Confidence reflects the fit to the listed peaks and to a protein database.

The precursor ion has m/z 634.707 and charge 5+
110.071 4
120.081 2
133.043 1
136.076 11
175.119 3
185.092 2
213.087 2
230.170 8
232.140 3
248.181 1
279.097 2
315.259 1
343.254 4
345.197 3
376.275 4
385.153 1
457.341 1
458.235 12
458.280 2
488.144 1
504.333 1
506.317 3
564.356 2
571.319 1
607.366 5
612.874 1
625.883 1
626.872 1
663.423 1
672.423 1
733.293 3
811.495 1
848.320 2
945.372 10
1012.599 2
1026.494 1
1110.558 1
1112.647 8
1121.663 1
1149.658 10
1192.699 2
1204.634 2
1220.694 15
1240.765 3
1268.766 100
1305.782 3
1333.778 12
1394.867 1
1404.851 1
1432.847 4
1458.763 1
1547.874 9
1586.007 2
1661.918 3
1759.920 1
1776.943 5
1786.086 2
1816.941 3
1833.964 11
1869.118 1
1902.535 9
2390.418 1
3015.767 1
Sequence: [TMT6plex]-TLVRPSEHALVDNDGLYDPDC[Carbamidomethyl]DPEGR (98%)
PTMs: a TMT 6/10/11-plex tag on the N-terminus and carbamidomethylation on C21
Monoisotopic mass: 3168.4985 Da
Intensity explained: 44%
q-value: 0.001
From protein: Tumor-associated calcium signal transducer 2 (TACSTD2, P09758)
Peak identities: 1220.694 [b9], 458.235 [y4], 1333.778 [b10], 1833.964 [b15], 136.076 [immonium Y], 945.372 [y8], 1149.658 [b8], 1547.874 [b12], 230.170 [whole tag], 1776.943 [b14], 1432.847 [b11], 110.071 [immonium H], 1816.941 [b15-NH3], 1305.782 [a10], 733.293 [y6], 175.119 [y1], 232.140 [y2], 1661.918 [b13], 1012.599 [b7], 1192.699 [a9], 848.320 [y7], 1759.920 [b14-NH3], 488.144 [internal-DPDC[Carbamidomethyl]], 1404.851 [a11], 133.043 [immonium C(cam)], 1121.663 [a8]

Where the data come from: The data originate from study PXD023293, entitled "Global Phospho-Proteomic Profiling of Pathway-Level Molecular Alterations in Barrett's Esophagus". The origin of the sample is Homo sapiens. Conditions of this sample: material: esophageal biopsy; multiplexed: Barrett's esophagus, paired adjacent normal and non-Barrett's control biopsies. The digestion used trypsin. Acquisition instrument: Q Exactive HF-X. Fragment m/z values are singly charged equivalents where a charge could be assigned, and as recorded otherwise.